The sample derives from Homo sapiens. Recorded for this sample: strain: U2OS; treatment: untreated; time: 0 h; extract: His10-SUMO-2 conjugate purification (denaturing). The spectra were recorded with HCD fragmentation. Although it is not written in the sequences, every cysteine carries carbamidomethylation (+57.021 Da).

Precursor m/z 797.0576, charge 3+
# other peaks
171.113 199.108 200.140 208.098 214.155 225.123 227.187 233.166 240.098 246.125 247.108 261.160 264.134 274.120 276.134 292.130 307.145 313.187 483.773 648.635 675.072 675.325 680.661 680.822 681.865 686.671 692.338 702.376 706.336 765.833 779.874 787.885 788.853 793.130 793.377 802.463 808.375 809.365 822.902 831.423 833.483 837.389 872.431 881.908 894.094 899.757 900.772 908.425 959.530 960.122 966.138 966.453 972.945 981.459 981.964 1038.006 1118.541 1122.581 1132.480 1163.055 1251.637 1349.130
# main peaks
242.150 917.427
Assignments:
702.376	y6
959.530	y8
1122.581	y9
1251.637	y10
706.336	y11^2
808.375	y13^2
881.908	y14^2
917.427	y15^2
981.459	y16^2
1038.006	y17^2
692.338	y17^3
831.423	b8
779.874	b13^2
908.425	y15-18^2
972.945	y16-17^2
214.155	int. LQ-28
242.150	int. LQ
276.134	int. AFG
313.187	int. LQA
981.964	y16^2 iso1
Candidate peptides:
1) [Acetyl]-SGKLQAFGFCEYKEPESTLR (confidence 98%)
PTMs: acetylation on the N-terminus; Formula: C106H161N27O34S; Theoretical neutral mass: 2388.1420 Da; Protein: RNA-binding protein 25 (RBM25, P49756); Position in protein: 123-142; Neutral mass: 2388.151 Da; Order not fixed by the main ion series: S1-K3, P15-R20